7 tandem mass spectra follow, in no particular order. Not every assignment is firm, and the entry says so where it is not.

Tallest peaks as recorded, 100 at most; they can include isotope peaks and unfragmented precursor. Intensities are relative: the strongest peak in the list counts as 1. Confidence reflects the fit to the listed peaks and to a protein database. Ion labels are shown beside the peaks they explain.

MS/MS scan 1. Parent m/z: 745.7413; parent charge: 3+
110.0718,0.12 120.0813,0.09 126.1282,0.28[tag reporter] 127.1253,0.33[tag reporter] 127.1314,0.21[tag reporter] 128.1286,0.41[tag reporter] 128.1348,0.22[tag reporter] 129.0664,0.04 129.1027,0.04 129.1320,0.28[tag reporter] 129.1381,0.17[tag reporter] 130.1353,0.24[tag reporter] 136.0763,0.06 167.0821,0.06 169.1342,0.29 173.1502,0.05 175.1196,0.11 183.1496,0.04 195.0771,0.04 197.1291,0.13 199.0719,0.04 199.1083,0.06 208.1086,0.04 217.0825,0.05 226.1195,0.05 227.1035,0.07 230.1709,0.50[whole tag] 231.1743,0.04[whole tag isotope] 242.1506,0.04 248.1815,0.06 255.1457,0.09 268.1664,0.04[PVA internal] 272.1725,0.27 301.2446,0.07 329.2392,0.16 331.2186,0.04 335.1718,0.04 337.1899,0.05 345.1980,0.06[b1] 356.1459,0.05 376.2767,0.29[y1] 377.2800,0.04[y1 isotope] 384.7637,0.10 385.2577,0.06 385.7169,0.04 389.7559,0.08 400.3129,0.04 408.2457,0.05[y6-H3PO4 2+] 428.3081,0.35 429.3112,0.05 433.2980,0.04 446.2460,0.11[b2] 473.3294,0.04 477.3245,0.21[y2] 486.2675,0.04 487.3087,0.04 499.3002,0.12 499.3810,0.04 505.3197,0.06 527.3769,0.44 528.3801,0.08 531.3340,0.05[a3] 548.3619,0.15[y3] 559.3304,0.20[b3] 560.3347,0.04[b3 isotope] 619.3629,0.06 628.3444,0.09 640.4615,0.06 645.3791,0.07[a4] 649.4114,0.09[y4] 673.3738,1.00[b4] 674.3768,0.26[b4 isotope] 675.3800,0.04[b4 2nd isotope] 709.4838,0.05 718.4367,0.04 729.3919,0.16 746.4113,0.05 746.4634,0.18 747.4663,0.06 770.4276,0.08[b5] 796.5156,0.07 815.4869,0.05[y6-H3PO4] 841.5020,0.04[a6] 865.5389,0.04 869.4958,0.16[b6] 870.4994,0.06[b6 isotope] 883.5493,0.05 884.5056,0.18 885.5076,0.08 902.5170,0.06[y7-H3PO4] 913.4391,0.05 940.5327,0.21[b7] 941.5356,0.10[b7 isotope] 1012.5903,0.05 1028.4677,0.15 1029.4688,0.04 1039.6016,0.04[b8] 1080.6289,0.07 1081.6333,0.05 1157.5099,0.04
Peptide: [TMT6plex]-DTLNPVAVPVSS[Phospho]PTATK[TMT6plex] (prob. 95%)
Precursor error: +2.5 ppm | Share of listed intensity explained: 53% | Protein match: La-related protein 4 (Larp4, Q8BWW4) | Order not fixed by the main ion series: P9-P13

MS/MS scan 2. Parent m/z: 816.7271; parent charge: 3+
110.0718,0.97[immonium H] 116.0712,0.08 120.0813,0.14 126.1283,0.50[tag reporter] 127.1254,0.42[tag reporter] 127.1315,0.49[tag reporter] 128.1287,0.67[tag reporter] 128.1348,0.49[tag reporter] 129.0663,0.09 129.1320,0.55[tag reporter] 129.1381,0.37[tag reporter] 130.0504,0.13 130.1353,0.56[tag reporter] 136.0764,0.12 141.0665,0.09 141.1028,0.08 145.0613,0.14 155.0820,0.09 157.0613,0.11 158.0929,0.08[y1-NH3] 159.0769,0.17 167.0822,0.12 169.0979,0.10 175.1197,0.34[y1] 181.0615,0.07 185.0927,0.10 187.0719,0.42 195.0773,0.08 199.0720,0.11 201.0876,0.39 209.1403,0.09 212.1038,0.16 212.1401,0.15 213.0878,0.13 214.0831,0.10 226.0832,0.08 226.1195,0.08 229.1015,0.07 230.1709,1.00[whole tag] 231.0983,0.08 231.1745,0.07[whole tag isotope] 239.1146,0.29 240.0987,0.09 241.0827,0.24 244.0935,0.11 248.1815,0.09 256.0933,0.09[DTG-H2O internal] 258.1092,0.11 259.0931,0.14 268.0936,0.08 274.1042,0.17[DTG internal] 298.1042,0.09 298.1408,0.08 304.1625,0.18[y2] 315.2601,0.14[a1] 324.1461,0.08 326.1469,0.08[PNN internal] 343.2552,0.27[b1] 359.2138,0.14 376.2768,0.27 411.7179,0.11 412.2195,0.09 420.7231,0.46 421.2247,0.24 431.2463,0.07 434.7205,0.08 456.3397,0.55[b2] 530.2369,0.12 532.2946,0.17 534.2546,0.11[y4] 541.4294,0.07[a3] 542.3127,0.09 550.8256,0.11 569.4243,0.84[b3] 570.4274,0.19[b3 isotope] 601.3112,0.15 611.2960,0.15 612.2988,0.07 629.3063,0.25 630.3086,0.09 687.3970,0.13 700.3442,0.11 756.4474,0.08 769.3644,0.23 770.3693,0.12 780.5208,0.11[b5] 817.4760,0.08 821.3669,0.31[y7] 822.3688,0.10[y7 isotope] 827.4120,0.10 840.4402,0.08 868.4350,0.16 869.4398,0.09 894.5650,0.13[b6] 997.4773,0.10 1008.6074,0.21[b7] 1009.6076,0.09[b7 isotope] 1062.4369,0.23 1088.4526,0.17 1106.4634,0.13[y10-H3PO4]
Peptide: [TMT6plex]-ILLPNNNHVTS[Phospho]DTGETEER (prob. 75%) / [TMT6plex]-ILLPNNNHVT[Phospho]SDTGETEER (prob. 20%)
Same sequence; the site is what is uncertain.
Protein match: Protein PML (Pml, Q60953)

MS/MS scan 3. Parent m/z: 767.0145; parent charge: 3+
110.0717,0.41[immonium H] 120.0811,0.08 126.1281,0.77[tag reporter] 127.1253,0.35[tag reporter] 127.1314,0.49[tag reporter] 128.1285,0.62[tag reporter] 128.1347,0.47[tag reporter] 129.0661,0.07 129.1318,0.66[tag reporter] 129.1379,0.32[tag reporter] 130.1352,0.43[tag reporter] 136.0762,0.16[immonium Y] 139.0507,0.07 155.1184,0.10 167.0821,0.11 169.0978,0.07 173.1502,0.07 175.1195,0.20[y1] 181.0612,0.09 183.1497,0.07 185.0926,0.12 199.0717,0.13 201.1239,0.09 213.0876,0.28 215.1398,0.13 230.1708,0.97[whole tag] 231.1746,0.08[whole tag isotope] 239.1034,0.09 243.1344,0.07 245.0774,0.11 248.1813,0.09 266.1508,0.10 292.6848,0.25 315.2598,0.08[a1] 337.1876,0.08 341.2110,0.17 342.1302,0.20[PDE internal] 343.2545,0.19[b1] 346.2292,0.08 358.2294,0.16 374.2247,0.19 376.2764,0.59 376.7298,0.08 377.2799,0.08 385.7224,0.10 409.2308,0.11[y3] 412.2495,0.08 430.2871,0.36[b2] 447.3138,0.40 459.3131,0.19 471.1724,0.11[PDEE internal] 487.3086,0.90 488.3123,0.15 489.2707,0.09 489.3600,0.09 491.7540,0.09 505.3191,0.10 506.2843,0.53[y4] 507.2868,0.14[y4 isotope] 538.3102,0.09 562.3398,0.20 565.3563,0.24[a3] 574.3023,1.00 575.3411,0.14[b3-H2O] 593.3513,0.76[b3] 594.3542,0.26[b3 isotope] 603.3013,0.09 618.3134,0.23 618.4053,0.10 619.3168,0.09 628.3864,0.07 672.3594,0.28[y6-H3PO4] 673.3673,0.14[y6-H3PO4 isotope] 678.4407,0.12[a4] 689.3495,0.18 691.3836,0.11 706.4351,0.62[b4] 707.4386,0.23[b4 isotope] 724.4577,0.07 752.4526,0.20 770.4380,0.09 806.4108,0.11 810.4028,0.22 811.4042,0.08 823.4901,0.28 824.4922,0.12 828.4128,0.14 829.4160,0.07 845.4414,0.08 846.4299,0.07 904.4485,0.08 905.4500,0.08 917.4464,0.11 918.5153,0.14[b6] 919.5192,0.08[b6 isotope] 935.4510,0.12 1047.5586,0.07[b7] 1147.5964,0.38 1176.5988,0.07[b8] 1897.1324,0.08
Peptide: [TMT6plex]-ISYIPDEEVSS[Phospho]PS[Phospho]PPHR (prob. 80%) / [TMT6plex]-ISYIPDEEVS[Phospho]SPS[Phospho]PPHR (prob. 15%)
Same sequence; the site is what is uncertain.
Protein match: Insulin-like growth factor 2 mRNA-binding protein 2 (Igf2bp2, Q5SF07)

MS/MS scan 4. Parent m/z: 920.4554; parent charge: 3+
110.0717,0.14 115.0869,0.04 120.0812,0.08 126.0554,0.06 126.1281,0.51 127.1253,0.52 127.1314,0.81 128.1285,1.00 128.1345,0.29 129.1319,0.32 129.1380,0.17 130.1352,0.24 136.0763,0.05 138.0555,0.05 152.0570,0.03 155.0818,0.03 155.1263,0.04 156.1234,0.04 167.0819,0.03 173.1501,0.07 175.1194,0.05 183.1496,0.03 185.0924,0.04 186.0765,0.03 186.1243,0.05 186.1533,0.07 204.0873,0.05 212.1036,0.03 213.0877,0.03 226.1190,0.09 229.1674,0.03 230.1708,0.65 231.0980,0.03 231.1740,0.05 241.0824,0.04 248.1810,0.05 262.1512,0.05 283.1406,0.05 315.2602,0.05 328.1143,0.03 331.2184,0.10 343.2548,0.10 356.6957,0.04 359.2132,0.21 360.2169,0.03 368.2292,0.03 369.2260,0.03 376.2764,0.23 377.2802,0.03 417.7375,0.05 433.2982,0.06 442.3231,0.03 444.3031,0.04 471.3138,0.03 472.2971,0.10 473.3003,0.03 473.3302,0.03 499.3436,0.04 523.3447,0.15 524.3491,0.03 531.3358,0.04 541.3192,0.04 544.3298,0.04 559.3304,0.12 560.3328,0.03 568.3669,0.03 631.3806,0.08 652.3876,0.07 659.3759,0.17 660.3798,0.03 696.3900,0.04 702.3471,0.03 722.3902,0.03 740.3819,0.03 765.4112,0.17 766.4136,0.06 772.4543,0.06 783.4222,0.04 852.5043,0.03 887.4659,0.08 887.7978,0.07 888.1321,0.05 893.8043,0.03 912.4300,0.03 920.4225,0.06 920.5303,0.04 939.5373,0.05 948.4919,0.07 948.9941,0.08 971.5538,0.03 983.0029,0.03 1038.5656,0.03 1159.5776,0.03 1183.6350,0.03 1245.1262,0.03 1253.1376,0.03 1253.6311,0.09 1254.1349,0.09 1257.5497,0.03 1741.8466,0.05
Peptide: unknown

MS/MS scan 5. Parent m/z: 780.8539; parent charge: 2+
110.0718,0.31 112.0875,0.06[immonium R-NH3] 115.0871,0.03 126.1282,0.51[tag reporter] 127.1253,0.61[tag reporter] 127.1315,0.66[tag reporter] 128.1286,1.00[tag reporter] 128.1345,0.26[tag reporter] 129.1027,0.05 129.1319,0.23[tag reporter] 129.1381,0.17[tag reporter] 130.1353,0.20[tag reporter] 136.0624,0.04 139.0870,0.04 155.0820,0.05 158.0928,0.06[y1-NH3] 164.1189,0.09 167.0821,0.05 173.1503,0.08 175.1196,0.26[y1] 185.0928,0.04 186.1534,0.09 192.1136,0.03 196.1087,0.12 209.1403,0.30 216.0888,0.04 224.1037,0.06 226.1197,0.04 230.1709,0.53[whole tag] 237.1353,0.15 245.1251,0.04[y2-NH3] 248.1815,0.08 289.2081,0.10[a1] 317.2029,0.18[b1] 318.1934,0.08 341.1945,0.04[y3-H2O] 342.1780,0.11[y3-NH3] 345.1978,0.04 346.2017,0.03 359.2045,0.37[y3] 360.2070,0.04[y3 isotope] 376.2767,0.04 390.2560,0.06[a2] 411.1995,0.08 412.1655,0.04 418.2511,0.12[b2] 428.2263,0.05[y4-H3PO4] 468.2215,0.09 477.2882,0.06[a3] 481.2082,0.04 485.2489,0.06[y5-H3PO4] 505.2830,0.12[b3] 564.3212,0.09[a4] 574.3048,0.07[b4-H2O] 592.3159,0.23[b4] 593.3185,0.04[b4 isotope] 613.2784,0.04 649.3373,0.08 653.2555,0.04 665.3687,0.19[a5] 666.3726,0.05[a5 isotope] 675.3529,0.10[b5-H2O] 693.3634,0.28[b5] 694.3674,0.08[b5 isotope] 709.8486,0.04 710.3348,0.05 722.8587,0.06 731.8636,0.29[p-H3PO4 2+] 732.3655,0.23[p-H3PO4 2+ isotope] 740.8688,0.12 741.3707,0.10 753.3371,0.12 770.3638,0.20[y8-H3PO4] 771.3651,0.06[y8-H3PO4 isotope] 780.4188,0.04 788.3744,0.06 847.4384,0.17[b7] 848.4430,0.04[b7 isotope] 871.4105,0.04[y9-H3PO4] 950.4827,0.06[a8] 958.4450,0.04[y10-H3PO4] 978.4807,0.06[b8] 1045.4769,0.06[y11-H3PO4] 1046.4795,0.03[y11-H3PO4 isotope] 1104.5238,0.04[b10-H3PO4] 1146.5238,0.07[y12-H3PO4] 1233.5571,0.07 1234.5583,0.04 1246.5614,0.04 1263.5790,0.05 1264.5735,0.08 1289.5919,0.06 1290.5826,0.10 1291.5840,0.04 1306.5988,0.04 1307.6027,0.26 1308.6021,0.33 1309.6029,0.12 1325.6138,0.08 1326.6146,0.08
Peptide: [TMT6plex]-STSSTPGMGS[Phospho]PSR (prob. 99%)
Precursor error: +5.0 ppm | Share of listed intensity explained: 66% | Protein match: Liprin-beta-1 (Ppfibp1, Q8C8U0) | Order not fixed by the main ion series: P6-G7, G9-S10, P11-S12

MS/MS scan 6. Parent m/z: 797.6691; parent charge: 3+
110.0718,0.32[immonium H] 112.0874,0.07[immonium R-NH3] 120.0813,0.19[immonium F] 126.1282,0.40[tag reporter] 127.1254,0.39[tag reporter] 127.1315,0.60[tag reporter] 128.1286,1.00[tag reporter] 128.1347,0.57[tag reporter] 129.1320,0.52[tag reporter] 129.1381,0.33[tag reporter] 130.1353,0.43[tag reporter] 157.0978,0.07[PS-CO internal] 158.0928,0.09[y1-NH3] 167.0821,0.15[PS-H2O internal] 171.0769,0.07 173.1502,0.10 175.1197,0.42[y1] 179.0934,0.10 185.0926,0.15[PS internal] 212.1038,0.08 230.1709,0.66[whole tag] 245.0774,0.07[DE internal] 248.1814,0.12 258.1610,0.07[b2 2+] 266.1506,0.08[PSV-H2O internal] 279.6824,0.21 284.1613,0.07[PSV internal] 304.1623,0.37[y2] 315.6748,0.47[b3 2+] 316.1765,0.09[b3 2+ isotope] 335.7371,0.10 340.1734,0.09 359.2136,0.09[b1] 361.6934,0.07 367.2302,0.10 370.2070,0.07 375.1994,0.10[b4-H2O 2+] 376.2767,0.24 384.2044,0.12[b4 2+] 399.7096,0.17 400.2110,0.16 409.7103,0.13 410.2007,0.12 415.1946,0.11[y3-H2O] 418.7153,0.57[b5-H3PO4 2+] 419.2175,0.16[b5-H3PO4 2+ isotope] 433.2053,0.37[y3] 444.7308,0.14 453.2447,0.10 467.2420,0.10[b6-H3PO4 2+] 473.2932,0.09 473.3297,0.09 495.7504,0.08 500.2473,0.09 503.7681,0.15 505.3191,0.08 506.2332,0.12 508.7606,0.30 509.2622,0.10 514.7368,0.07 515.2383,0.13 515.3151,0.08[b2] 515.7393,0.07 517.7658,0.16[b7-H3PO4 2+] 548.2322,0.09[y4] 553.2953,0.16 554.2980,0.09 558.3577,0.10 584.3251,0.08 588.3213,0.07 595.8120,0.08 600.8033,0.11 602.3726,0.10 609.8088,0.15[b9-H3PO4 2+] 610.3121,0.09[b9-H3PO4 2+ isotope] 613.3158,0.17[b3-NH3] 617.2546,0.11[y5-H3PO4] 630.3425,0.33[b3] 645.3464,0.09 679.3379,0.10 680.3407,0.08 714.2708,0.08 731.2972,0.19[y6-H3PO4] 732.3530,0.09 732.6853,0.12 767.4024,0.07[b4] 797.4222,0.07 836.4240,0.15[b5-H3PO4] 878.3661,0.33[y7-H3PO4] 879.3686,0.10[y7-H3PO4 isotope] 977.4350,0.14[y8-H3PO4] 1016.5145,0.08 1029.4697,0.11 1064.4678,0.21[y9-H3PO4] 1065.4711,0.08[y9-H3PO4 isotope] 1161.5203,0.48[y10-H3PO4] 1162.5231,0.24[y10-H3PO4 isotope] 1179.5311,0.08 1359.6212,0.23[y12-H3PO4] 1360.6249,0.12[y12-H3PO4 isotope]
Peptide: [TMT6plex]-ERDHS[Phospho]PTPSVFNS[Phospho]DEER (prob. 99%)
Precursor error: +3.1 ppm | Share of listed intensity explained: 71% | Protein match: Pre-mRNA 3'-end-processing factor FIP1 (Fip1l1, Q9D824) | Order not fixed by the main ion series: S5-S13

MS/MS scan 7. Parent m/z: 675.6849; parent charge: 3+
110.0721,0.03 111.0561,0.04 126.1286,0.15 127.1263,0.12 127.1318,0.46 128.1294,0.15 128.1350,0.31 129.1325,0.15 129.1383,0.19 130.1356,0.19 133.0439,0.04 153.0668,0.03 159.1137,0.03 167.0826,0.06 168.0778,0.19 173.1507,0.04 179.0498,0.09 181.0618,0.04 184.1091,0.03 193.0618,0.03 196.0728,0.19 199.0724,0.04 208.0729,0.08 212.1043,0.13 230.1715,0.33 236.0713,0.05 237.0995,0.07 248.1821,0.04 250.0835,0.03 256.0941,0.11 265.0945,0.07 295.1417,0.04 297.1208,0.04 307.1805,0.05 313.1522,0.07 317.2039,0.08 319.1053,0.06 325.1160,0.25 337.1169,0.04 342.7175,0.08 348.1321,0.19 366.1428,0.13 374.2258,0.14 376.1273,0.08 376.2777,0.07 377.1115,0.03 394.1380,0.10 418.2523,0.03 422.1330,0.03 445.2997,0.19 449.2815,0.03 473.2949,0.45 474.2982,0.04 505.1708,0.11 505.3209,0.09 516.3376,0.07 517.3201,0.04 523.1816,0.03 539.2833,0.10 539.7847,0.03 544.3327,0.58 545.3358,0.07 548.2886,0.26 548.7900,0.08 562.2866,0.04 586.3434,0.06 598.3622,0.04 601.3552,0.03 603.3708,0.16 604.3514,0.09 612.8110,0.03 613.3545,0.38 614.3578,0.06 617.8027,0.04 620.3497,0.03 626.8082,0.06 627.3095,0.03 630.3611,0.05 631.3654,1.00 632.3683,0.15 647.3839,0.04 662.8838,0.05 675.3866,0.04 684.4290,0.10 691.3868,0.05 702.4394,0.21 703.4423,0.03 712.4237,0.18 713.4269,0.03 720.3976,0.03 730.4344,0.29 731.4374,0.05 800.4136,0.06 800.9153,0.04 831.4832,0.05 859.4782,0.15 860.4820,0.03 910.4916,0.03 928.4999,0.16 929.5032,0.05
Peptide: unassigned

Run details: Sample species: Mus musculus. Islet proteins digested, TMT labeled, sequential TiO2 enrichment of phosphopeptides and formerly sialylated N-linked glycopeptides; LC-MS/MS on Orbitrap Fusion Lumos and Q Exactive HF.